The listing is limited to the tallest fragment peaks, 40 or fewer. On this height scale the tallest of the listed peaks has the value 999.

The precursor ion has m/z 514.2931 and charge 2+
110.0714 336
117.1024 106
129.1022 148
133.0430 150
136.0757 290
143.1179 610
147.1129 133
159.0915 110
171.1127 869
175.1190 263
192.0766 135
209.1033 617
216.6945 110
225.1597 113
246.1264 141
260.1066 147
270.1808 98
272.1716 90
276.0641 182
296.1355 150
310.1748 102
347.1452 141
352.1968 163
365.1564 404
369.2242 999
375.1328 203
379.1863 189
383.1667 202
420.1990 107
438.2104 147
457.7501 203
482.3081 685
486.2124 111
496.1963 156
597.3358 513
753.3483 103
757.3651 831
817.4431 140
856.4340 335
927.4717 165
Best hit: LPAEGLVGSGK [90%]
Mods: none
Explained intensity: 6%
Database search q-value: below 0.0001
Source protein: SH2 domain-containing protein 5 (SH2D5, Q6ZV89)
Location: 201-211
Peak labels: 147.1129 (y1 +K) | 817.4431 (y9) | 457.7501 (y10++ +P) | 129.1022 (y1-H2O)

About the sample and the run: Taxon: Homo sapiens. Recorded for this sample: material: brain tissue; clinical group: idiopathic Parkinson's disease. Enzymatic digestion was performed using trypsin. MS2 spectra: HCD, acquired on Q Exactive HF.